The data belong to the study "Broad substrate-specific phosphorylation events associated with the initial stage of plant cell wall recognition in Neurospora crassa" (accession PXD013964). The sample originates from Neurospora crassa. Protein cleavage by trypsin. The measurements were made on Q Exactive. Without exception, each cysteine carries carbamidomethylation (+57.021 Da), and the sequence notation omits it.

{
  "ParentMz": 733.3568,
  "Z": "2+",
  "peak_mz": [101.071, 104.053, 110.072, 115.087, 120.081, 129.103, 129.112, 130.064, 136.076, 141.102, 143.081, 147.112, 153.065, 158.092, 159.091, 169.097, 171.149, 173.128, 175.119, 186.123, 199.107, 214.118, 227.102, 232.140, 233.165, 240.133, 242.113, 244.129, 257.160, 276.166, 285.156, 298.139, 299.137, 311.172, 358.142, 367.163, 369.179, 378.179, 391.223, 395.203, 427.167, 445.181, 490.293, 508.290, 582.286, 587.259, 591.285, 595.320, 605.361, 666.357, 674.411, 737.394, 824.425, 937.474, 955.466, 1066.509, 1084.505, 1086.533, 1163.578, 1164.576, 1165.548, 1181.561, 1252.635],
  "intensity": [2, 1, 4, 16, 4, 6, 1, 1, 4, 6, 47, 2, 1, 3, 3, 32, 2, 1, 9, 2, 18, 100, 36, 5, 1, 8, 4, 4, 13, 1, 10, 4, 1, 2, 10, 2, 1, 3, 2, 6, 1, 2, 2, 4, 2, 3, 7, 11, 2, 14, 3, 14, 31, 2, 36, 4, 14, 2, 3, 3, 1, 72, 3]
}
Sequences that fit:
  AAAAPEMSAASLYGR (0.99)
Molecular formula: C62H100N18O21S | Precursor mass error: -2.8 ppm | Matched intensity: 87% | Cleavages seen: 13 of 14 | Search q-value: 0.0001 | Protein: Mitochondrial phosphate carrier protein (NCU05390, Q1K8S4) | Residues: 17-31 | Measured neutral mass: 1464.699 Da
Annotated peaks:
214.118,b3
1181.561,y11
143.081,b2
955.466,y9
227.102,internal PE
169.097,internal AP
824.425,y8
199.107,internal PE-28
115.087,a2
666.357,y6
737.394,y7
1084.505,y10
257.160,a4
595.320,y5
285.156,b4
358.142,internal PEM
175.119,y1
240.133,internal AAP
591.285,y11^2
395.203,y3
141.102,internal AP-28
232.140,y2
508.290,y4
136.076,imm(Y)
298.139,internal APE
378.179,y3-17
158.092,y1-17
311.172,internal AAAP
186.123,a3
104.053,imm(M)
369.179,internal AAPE
129.112,imm(R)